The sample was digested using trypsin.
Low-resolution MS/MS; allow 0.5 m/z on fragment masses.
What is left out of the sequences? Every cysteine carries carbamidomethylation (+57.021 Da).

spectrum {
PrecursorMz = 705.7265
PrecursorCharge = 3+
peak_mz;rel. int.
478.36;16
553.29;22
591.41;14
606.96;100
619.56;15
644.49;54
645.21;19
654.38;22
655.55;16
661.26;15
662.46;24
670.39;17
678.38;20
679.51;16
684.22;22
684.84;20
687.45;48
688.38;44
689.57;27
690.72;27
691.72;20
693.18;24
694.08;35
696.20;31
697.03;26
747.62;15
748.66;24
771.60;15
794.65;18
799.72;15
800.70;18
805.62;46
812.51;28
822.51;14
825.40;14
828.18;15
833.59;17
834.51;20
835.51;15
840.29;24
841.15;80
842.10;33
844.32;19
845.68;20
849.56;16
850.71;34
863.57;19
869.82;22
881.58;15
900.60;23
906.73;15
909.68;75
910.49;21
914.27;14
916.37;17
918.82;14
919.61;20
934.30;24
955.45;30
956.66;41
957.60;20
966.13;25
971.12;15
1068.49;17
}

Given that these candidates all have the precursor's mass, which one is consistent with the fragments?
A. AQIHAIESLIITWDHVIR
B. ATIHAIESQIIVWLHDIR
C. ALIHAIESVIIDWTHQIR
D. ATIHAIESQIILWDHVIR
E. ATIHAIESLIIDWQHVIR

C

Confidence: near certain, 99%
Ions assigned:
553.29 y4+
654.38 y5+
840.29 y6+
955.45 y7+
1068.49 y8+
684.22 y11++
805.62 y13++
841.15 y14++
909.68 y15++
606.96 y15+++
966.13 y16++
644.49 y16+++
850.71 b15++
971.12 b17++